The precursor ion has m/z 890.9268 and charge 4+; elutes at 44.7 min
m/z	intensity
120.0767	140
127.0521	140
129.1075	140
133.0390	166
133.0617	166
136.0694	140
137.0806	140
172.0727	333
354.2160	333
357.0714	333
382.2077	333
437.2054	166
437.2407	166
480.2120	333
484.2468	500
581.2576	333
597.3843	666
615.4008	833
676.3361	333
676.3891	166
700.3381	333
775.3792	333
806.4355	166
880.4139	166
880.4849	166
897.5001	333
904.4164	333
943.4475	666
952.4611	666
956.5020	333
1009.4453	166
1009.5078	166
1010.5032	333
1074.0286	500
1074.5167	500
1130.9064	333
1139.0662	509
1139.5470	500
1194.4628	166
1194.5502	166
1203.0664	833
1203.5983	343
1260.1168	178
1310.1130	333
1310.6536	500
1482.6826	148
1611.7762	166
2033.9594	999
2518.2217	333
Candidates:
1) GNPLDTLC[Carbamidomethyl]ATLEELMQYEQGERDLVC[Carbamidomethyl]LQHK (probable, 90%)
PTMs: carbamidomethylation on C8 and carbamidomethylation on C26
Calculated mass: 3559.6745 Da
Mass error: +1.0 ppm
Order not shown by the fragments: G1-N2, P3-L4, D5-A9, M15-Y17, E18-D23, L24-K30
Explained peaks:
120.0767	140	none
127.0521	140	none
129.1075	140	none
133.0390	166	none
133.0617	166	none
136.0694	140	none
137.0806	140	none
172.0727	333	b2
354.2160	333	a4
357.0714	333	none
382.2077	333	b4
437.2054	166	none
437.2407	166	none
480.2120	333	b5-NH3
484.2468	500	none
581.2576	333	b6-NH3
597.3843	666	none
615.4008	833	none
676.3361	333	none
676.3891	166	none
700.3381	333	int. PLDTLC[Carbamidomethyl]
775.3792	333	none
806.4355	166	none
880.4139	166	none
880.4849	166	y7-NH3
897.5001	333	y7
904.4164	333	none
943.4475	666	y15-NH3++
952.4611	666	none
956.5020	333	none
1009.4453	166	none
1009.5078	166	none
1010.5032	333	none
1074.0286	500	y17++
1074.5167	500	none
1130.9064	333	none
1139.0662	509	none
1139.5470	500	b11-NH3
1194.4628	166	none
1194.5502	166	y19-NH3++
1203.0664	833	y19++
1203.5983	343	none
1260.1168	178	none
1310.1130	333	y21++
1310.6536	500	none
1482.6826	148	none
1611.7762	166	y13
2033.9594	999	y16
2518.2217	333	y20

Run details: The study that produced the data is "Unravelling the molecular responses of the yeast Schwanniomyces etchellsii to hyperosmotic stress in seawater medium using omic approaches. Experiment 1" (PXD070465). Schwanniomyces etchellsii was grown in freshwater-based (YPD) or seawater-based (SW-YPD) medium and sampled at different growth stages. Proteomes were compared to find molecular features behind its halotolerance. Sample conditions: organism: Schwanniomyces etchellsii; strain: CECT 11406; material: yeast cells. The proteins had been digested by trypsin. MS/MS acquired on TripleTOF 6600+.